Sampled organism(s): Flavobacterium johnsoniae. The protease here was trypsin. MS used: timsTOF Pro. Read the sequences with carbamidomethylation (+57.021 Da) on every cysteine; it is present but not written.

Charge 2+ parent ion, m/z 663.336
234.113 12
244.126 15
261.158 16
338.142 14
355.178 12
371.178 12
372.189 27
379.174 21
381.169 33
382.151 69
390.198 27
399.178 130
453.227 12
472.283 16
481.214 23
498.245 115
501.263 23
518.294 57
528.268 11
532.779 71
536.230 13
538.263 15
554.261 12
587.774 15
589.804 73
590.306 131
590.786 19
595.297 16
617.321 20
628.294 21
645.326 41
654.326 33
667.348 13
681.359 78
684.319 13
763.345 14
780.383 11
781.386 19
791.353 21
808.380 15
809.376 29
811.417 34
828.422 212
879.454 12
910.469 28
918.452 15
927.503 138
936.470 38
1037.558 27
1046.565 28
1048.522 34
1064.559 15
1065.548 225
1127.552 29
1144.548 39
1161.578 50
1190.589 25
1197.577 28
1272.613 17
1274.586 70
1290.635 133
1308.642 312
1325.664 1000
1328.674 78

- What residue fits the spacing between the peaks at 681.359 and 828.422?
  The gap equals 147.063 and corresponds to phenylalanine (F), which has a residue mass of 147.068.

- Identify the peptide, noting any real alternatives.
  1) FNHVFYKENK - 0.99

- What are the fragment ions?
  [(261.158, "y2 +NK"), (390.198, "y3 +E"), (518.294, "y4 +K"), (681.359, "y5 +Y"), (828.422, "y6 +F"), (927.503, "y7 +V"), (1064.559, "y8 +H"), (532.779, "y8^2"), (589.804, "y9^2 +N"), (399.178, "b3 +FNH"), (498.245, "b4 +V"), (645.326, "b5 +F"), (808.380, "b6 +Y"), (936.470, "b7 +K"), (244.126, "y2-NH3"), (372.189, "y3-H2O"), (501.263, "y4-NH3"), (910.469, "y7-NH3"), (1161.578, "y9-NH3"), (381.169, "b3-H2O"), (382.151, "b3-NH3"), (481.214, "b4-NH3"), (628.294, "b5-NH3"), (791.353, "b6-NH3"), (918.452, "b7-H2O"), (371.178, "a3"), (617.321, "a5"), (780.383, "a6"), (654.326, "prec-H2O^2"), (1325.664, "prec")]

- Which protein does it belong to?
  Dipeptidyl aminopeptidase/acylaminoacyl peptidase (SAMN05444388_111135, A0A1M5THK4), residues 139 to 148 (shared; other genes: 1).

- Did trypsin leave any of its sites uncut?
  1 in total, after K7.

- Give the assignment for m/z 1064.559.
  m/z 1064.559 is assigned as y8, that is, the last 8 residues (HVFYKENK), charge 1+.